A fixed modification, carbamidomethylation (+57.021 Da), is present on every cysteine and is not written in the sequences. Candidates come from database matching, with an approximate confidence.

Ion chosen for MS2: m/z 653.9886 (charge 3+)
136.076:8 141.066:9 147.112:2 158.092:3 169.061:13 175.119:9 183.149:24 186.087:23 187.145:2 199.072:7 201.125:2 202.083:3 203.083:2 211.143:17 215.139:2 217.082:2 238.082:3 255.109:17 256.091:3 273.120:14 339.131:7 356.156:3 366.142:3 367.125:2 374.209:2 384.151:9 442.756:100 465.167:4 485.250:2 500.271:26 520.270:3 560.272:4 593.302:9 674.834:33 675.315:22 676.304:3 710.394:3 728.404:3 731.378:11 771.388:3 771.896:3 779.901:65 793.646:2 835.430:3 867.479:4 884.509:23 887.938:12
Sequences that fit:
* ANSEPLYADDPTLAGNRR (0.99)
PTMs: none; Formula: C82H130N26O30; Mass error: -0.3 ppm; Species: Caulobacter vibrioides
Assigned peaks:
ion	m/z
y1	175.119
y8	884.509
y8^2	442.756
y9^2	500.271
y11^2	593.302
y12^2	674.834
y13^2	731.378
y14^2	779.901
y16^2	887.938
b2	186.087
b3	273.120
y8-NH3	867.479
y14-NH3^2	771.388
b2-NH3	169.061
b3-H2O	255.109
b3-NH3	256.091
b4-H2O	384.151
a2	158.092
PL-CO internal	183.149
TL-CO internal	187.145
SE-H2O internal	199.072
NS internal	202.083
PL internal	211.143
TL internal	215.139
SE internal	217.082
PLY internal	374.209
PLYAD internal	560.272
imm Y	136.076
y14-NH3^2 iso1	771.896

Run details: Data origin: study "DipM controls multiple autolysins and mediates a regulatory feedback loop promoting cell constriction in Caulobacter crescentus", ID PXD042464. Sample from Caulobacter vibrioides. Conditions of this sample: strain: NA1000 derivative; material: cells; extract: anti-FLAG co-immunoprecipitation after formaldehyde crosslinking. The protein sample was treated with trypsin for digestion. For these measurements the instrument was Q Exactive Plus and fragmentation was done by HCD.